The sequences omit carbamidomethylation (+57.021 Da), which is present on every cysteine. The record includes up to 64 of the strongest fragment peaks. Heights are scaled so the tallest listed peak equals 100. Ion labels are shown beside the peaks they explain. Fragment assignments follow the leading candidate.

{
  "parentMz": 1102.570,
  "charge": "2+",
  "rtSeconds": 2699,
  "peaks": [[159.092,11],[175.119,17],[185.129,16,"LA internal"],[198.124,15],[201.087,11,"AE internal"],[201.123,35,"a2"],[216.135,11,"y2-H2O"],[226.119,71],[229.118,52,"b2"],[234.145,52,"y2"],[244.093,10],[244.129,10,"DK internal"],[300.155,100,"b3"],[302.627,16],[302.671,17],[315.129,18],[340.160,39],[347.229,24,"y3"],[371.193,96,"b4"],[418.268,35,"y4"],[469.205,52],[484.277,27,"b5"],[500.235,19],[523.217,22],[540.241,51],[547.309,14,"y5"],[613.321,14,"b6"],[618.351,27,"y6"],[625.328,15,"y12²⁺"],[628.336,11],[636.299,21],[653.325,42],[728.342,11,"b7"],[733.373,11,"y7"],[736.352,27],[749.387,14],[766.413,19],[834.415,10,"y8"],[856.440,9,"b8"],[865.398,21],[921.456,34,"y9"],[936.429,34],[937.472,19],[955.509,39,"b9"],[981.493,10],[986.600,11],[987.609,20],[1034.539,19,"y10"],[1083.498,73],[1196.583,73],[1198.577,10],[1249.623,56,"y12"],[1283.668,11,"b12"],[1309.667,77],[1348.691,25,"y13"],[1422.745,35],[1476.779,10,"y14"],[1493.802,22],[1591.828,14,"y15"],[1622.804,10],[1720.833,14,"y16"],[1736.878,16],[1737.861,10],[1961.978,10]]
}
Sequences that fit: {"DLAALEDKVSQLSTDAEALSK": 0.99}
Modified residues: none
Calculated mass: 2203.1220 Da
Intensity explained: 46%
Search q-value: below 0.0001
Protein: Spectrin alpha actinin (EmuJ_000151600, A0A087VZH0)
Residues the ladder does not order: D1-L2, S10-Q11, S20-K21

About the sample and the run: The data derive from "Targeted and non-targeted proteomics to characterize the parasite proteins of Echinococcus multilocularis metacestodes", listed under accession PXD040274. This sample is of Echinococcus multilocularis origin. Vesicle tissue lysed in 8 M urea, reduced, alkylated, short SDS-PAGE, lane cut into five slices, in-gel trypsin digestion; nanoLC C18 40-min gradient on Q Exactive, data-dependent top-10 label-free acquisition. The protease here was trypsin. Fragmentation was carried out by HCD.